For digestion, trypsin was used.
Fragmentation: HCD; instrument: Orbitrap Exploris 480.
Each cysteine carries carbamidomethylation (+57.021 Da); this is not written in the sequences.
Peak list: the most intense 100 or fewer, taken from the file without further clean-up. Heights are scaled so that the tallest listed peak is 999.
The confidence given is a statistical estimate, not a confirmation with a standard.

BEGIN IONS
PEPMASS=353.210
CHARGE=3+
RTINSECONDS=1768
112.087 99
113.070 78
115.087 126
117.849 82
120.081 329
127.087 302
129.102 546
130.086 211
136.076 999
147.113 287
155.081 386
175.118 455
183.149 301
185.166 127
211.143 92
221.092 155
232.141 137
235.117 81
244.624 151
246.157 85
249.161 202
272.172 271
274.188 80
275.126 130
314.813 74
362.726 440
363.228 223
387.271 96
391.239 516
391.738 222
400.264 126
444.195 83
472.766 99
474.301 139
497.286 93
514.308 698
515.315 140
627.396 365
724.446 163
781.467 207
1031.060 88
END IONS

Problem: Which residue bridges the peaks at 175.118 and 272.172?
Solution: Taking the difference yields 97.054, in agreement with proline (P), residue mass 97.053.

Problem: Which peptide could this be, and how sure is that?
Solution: IYGPINKPR
Confidence in the match: high

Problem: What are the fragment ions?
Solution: 175.118 [y1] | 272.172 [y2] | 400.264 [y3] | 514.308 [y4] | 627.396 [y5] | 724.446 [y6] | 362.726 [y6^2] | 781.467 [y7] | 391.239 [y7^2] | 472.766 [y8^2] | 497.286 [y4-17] | 249.161 [a2] | 127.087 [GP-28 internal] | 155.081 [GP internal] | 183.149 [PI-28 internal] | 211.143 [PI internal] | 221.092 [YG internal] | 112.087 [R-17 immonium] | 136.076 [Y immonium] | 363.228 [y6^2 isotope] | 391.738 [y7^2 isotope] | 515.315 [y4 isotope]

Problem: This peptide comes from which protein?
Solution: UDP-glucuronate decarboxylase U (Rmet_4827, Q1LDT7), residues 140 to 148 (not unique: other genes encoding it, 1).

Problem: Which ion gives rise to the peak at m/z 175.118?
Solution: m/z 175.118 = y1; the last residue (R), charge 1+.

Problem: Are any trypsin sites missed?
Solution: No missed sites.